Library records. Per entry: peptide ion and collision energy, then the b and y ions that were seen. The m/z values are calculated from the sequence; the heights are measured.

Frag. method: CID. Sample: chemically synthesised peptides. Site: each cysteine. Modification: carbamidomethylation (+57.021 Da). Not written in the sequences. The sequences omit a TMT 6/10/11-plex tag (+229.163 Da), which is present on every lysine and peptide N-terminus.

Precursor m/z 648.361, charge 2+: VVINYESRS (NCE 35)
262.151 / 11 y(2) | 329.239 / 32 b(1) | 349.183 / 67 y(3) | 428.307 / 30 b(2) | 434.712 / 2 y(7)(2+) | 478.226 / 3 y(4) | 541.391 / 27 b(3) | 595.840 / 83 b(8)(2+) | 641.289 / 6 y(5) | 655.434 / 22 b(4) |
755.332 / 17 y(6) | 818.497 / 25 b(5) | 868.416 / 29 y(7) | 947.540 / 100 b(6) | 967.484 / 52 y(8) | 1034.572 / 6 b(7)

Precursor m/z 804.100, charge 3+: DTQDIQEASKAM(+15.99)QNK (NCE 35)
345.197 / 17 b(1) | 376.276 / 16 y(1) | 418.729 / 2 y(5)(2+) | 446.245 / 4 b(2) | 490.319 / 13 y(2) | 574.303 / 9 b(3) | 597.357 / 6 y(6)(2+) | 618.377 / 14 y(3) | 640.873 / 11 y(7)(2+) | 676.392 / 23 y(8)(2+) |
689.330 / 100 b(4) | 740.913 / 14 y(9)(2+) | 765.413 / 15 y(4) | 787.925 / 51 b(10)(2+) | 823.443 / 42 b(11)(2+) | 836.450 / 10 y(5) | 861.485 / 75 y(11)(2+) | 896.961 / 13 b(12)(2+) | 918.998 / 10 y(12)(2+) | 930.473 / 12 b(6) |
960.990 / 9 b(13)(2+) | 983.027 / 7 y(13)(2+) | 1018.012 / 23 b(14)(2+) | 1033.551 / 28 y(14)(2+) | 1059.516 / 51 b(7) | 1130.553 / 14 b(8) | 1193.708 / 2 y(6) | 1217.585 / 6 b(9) | 1280.740 / 3 y(7) | 1351.777 / 1 y(8) |
1574.843 / 1 b(10) | 1645.880 / 1 b(11)

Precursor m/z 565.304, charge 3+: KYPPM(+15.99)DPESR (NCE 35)
175.119 / 1 y(1) | 244.627 / 1 y(4)(2+) | 262.151 / 26 y(2) | 294.218 / 5 b(1)(2+) | 375.749 / 12 b(2)(2+) | 424.276 / 4 b(3)(2+) | 472.711 / 5 y(8)(2+) | 472.802 / 3 b(4)(2+) | 488.246 / 91 y(4) | 546.320 / 5 b(5)(2+) |
554.242 / 7 y(9)(2+) | 587.428 / 4 b(1) | 603.273 / 100 y(5) | 652.360 / 2 b(7)(2+) | 716.881 / 41 b(8)(2+) | 750.309 / 6 y(6) | 760.397 / 5 b(9)(2+) | 847.361 / 1 y(7) | 944.414 / 4 y(8)

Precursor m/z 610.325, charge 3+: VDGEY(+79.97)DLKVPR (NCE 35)
175.119 / 1 y(1) | 272.172 / 22 y(2) | 329.239 / 6 b(1) | 364.753 / 5 y(4)(2+) | 371.240 / 8 y(3) | 421.295 / 100 y(5)(2+) | 444.266 / 57 b(2) | 478.808 / 1 y(6)(2+) | 501.287 / 1 b(3) | 600.323 / 7 y(7)(2+) |
630.330 / 8 b(4) | 693.355 / 61 y(9)(2+) | 728.498 / 1 y(4) | 729.868 / 43 b(8)(2+) | 750.868 / 15 y(10)(2+) | 779.402 / 71 b(9)(2+) | 827.928 / 9 b(10)(2+) | 841.582 / 2 y(5) | 873.359 / 1 b(5) | 988.386 / 23 b(6) |
1101.470 / 1 b(7)

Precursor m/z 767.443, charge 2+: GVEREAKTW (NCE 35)
287.192 / 5 b(1) | 386.260 / 9 b(2) | 510.295 / 31 y(6)(2+) | 515.303 / 25 b(3) | 574.817 / 3 y(7)(2+) | 614.874 / 42 b(7)(2+) | 624.351 / 15 y(8)(2+) | 663.403 / 10 y(3) | 665.398 / 57 b(8)(2+) | 671.404 / 19 b(4) |
734.440 / 100 y(4) | 800.446 / 19 b(5) | 863.482 / 18 y(5) | 871.484 / 8 b(6) | 1019.584 / 24 y(6) | 1148.626 / 4 y(7) | 1228.741 / 2 b(7) | 1247.695 / 2 y(8)

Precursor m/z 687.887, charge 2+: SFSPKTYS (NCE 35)
317.202 / 17 b(1) | 412.739 / 1 y(5)(2+) | 464.271 / 20 b(2) | 503.310 / 36 b(5)(2+) | 551.303 / 33 b(3) | 553.834 / 43 b(6)(2+) | 635.366 / 100 b(7)(2+) | 648.355 / 4 b(4) | 727.419 / 4 y(4) | 824.472 / 56 y(5) |
911.504 / 34 y(6) | 1005.613 / 1 b(5) | 1058.572 / 26 y(7)

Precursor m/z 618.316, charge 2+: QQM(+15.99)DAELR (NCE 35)
288.203 / 29 y(2) | 488.283 / 100 y(4) | 748.350 / 71 b(4) | 948.429 / 43 b(6)

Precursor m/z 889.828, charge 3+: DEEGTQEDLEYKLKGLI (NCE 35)
345.197 / 10 b(1) | 474.240 / 8 b(2) | 565.407 / 3 y(6)(2+) | 603.282 / 14 b(3) | 646.939 / 32 y(7)(2+) | 659.465 / 13 y(4) | 660.304 / 7 b(4) | 711.460 / 14 y(8)(2+) | 761.352 / 7 b(5) | 768.002 / 100 y(9)(2+) |
772.549 / 16 y(5) | 825.516 / 21 y(10)(2+) | 948.467 / 25 b(12)(2+) | 954.066 / 4 y(12)(2+) | 1005.009 / 13 b(13)(2+) | 1018.453 / 11 b(7) | 1033.101 / 23 y(14)(2+) | 1097.622 / 15 y(15)(2+) | 1129.807 / 8 y(6) | 1133.480 / 56 b(8) |
1162.144 / 16 y(16)(2+) | 1183.638 / 1 b(14)(2+) | 1212.149 / 3 b(15)(2+) | 1246.564 / 24 b(9) | 1268.691 / 1 b(16)(2+) | 1292.871 / 5 y(7) | 1375.606 / 10 b(10) | 1421.913 / 3 y(8) | 1534.997 / 2 y(9) | 1538.670 / 2 b(11) |
1650.024 / 1 y(10)

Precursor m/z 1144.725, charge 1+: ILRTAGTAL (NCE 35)
343.254 / 21 b(1) | 456.338 / 26 b(2) | 612.439 / 44 b(3) | 689.394 / 13 y(7) | 713.487 / 12 b(4) | 784.524 / 16 b(5) | 802.478 / 23 y(8) | 841.546 / 15 b(6) | 942.593 / 22 b(7) | 1013.630 / 100 b(8)

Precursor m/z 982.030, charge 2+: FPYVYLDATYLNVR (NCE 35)
377.239 / 33 b(1) | 388.230 / 1 y(3) | 474.291 / 2 b(2) | 501.314 / 2 y(4) | 637.355 / 13 b(3) | 664.378 / 4 y(5) | 736.423 / 24 b(4) | 765.425 / 5 y(6) | 793.914 / 2 y(13)(2+) | 836.462 / 83 y(7) |
899.486 / 18 b(5) | 951.489 / 21 y(8) | 1012.570 / 9 b(6) | 1064.573 / 15 y(9) | 1127.597 / 50 b(7) | 1198.635 / 5 b(8) | 1227.637 / 36 y(10) | 1299.682 / 4 b(9) | 1326.705 / 12 y(11) | 1462.746 / 2 b(10) |
1489.769 / 5 y(12) | 1575.830 / 3 b(11) | 1586.821 / 100 y(13) | 1689.873 / 2 b(12) | 1788.941 / 3 b(13)

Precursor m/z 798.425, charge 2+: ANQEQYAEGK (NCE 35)
301.207 / 12 b(1) | 376.276 / 6 y(1) | 398.724 / 5 y(5)(2+) | 415.250 / 19 b(2) | 433.297 / 100 y(2) | 527.274 / 2 y(7)(2+) | 543.309 / 21 b(3) | 562.340 / 22 y(3) | 591.304 / 7 y(8)(2+) | 633.377 / 50 y(4) |
672.351 / 64 b(4) | 924.499 / 54 y(6) | 963.473 / 17 b(6) | 1034.510 / 30 b(7) | 1053.541 / 18 y(7) | 1163.553 / 82 b(8) | 1181.600 / 9 y(8) | 1220.574 / 17 b(9) | 1295.643 / 27 y(9)